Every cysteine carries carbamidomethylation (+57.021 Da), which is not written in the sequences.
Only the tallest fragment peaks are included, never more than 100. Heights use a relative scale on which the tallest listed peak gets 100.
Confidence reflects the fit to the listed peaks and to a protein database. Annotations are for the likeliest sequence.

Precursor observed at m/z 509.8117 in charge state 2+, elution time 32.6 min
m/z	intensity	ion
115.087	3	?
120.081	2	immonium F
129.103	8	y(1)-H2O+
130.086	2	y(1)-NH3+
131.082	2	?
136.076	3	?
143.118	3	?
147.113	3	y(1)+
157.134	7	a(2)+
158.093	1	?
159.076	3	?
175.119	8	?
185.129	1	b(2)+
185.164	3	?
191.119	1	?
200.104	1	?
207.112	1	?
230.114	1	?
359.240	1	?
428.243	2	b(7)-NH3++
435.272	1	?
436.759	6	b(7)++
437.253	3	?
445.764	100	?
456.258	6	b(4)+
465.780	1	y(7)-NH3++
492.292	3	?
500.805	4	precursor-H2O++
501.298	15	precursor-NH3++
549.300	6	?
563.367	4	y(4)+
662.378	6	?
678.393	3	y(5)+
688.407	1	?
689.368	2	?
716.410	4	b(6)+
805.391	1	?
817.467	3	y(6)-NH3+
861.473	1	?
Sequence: ALRDFLRK, almost certain
Molecular formula: C46H79N15O11; Theoretical neutral mass: 1017.6083 Da; Mass error: +0.5 ppm; Explained intensity: 31%; Bonds covered: 5 of 7; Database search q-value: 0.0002; Observed mass: 1017.609 Da; Residues whose order the peaks leave open: A1-L2, F5-L6

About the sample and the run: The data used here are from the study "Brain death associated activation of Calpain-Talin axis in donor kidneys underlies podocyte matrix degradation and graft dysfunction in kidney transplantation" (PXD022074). Sample species: Homo sapiens. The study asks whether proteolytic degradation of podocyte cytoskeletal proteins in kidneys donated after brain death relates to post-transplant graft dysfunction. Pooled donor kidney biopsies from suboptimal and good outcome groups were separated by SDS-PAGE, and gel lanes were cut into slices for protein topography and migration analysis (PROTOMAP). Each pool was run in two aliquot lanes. Recorded for this sample: run type: fraction series; material: kidney cortex biopsy, pooled; fraction: gel slice 17. Cleaved with trypsin. Mass spectrometer: Q Exactive HF.